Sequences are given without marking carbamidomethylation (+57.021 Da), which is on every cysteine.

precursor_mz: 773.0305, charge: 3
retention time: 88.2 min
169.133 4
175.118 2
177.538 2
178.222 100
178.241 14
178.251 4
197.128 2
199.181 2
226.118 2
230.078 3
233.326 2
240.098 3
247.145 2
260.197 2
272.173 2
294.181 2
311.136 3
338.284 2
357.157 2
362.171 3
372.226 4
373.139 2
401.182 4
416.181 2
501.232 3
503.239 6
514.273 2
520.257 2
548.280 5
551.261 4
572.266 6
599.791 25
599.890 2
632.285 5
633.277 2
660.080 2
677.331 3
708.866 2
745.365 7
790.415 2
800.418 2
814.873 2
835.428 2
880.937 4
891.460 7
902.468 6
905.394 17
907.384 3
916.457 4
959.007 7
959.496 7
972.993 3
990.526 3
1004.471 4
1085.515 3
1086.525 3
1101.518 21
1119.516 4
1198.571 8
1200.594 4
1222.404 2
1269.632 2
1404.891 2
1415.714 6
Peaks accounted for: y10++ 599.791, y9 1101.518, y7 905.394, y10 1198.571, y6 745.365, y4 503.239, y5 632.285, y8 1004.471, b10 1119.516, y9++ 551.261, b3 362.171, y2 272.173, y1 175.118, y11 1269.632, PPV internal 294.181, b7-NH3++ 416.181, b2 247.145, PVC internal 357.157
Leading candidate: VFDWKDGEAAPPVCLEACPR
Estimated probability: 99%
Modifications: only the fixed ones | Calculated monoisotopic mass: 2316.0667 Da | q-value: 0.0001

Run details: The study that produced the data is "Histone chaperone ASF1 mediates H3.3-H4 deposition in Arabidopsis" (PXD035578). In terms of species, the sample is from Arabidopsis thaliana. Sample details: strain: Col-0; method: IP-MS, 140 min gradient, Orbitrap. Proteins were subjected to digestion with trypsin. Peptide fragmentation: HCD.